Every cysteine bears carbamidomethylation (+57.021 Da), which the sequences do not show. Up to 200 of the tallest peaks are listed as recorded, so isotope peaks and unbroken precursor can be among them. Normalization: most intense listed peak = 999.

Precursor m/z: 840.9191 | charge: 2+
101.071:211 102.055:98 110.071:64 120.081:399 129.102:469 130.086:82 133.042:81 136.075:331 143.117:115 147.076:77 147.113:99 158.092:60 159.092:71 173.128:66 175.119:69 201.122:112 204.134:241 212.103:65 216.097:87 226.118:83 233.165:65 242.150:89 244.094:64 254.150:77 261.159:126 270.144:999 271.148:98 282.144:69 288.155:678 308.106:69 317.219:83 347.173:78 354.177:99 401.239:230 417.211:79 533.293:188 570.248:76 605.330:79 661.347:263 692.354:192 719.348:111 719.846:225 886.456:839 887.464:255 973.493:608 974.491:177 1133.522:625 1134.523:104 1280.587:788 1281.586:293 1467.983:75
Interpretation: SSIIFCSPQGASELGK, probability 99%
Molecular formula: C72H117N19O25S | Mass error: +2.8 ppm | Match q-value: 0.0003 | Order not fixed by the main ion series: S1-I3, P8-Q9, G10-A11, S12-E13
Peak assignments:
101.071 imm Q
102.055 imm E
120.081 imm F
129.102 y1-H2O+
130.086 y1-NH3+
133.042 imm C(cam)
147.076 a2+
147.113 y1+
173.128 internal-SI-CO
201.122 internal-SI
204.134 y2+
216.097 internal-GAS
226.118 internal-PQ
233.165 internal-IF-CO
261.159 internal-IF
270.144 b3-H2O+
271.148 b3-H2O+ isotope
288.155 b3+
308.106 internal-FC
317.219 y3+
354.177 internal-PQGA
401.239 b4+
533.293 y5+
570.248 internal-PQGASE
661.347 y7+
886.456 y9+
887.464 y9+ isotope
973.493 y10+
974.491 y10+ isotope
1133.522 y11+
1134.523 y11+ isotope
1280.587 y12+
1281.586 y12+ isotope

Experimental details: Protein digestion was performed with trypsin. MS instrument: Q Exactive | fragmentation: HCD.